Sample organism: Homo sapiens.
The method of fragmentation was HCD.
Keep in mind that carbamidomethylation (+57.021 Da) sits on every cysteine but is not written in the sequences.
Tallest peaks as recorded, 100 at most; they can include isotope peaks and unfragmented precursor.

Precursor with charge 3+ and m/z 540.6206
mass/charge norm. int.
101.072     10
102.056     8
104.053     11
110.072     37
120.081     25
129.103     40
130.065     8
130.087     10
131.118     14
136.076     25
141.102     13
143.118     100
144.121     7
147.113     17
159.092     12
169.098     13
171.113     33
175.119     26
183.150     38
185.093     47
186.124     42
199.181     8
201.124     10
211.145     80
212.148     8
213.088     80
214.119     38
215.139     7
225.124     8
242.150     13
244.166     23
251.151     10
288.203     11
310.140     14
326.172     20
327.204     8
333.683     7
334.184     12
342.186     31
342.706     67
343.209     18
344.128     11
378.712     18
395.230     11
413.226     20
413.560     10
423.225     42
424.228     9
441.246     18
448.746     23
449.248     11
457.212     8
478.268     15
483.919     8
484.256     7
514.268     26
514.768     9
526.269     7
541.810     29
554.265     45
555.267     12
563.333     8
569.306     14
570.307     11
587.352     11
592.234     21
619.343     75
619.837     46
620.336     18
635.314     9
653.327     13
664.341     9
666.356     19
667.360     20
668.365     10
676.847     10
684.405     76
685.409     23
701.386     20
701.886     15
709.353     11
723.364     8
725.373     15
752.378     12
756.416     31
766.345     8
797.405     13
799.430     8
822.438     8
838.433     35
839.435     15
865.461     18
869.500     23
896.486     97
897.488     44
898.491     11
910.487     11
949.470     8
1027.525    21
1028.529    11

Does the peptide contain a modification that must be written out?
Modifications to report: none.

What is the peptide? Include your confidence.
AVPDPLMPDPSKQPK (high)

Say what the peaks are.
- 101.072: Q immonium
- 104.053: M immonium
- 129.103: y1-H2O
- 130.087: y1-NH3
- 143.118: a2
- 144.121: a2 iso1
- 147.113: y1
- 171.113: b2
- 242.150: y4-NH3^2+
- 244.166: y2
- 310.140: int. PDP
- 326.172: int. DPL
- 342.186: int. PLM
- 342.706: y6^2+
- 343.209: y6^2+ iso1
- 344.128: int. MPD
- 423.225: int. PDPL
- 424.228: int. PDPL iso1
- 441.246: int. PSKQ
- 448.746: y8^2+
- 449.248: y8^2+ iso1
- 457.212: int. DPLM
- 483.919: y13^3+
- 484.256: y13^3+ iso1
- 514.268: y9^2+
- 514.768: y9^2+ iso1
- 554.265: int. PDPLM
- 555.267: int. PDPLM iso1
- 587.352: y5
- 653.327: int. PDPSKQ
- 676.847: y12^2+
- 684.405: y6
- 685.409: y6 iso1
- 725.373: y13^2+
- 799.430: y7
- 896.486: y8
- 897.488: y8 iso1
- 898.491: y8 iso2
- 1027.525: y9
- 1028.529: y9 iso1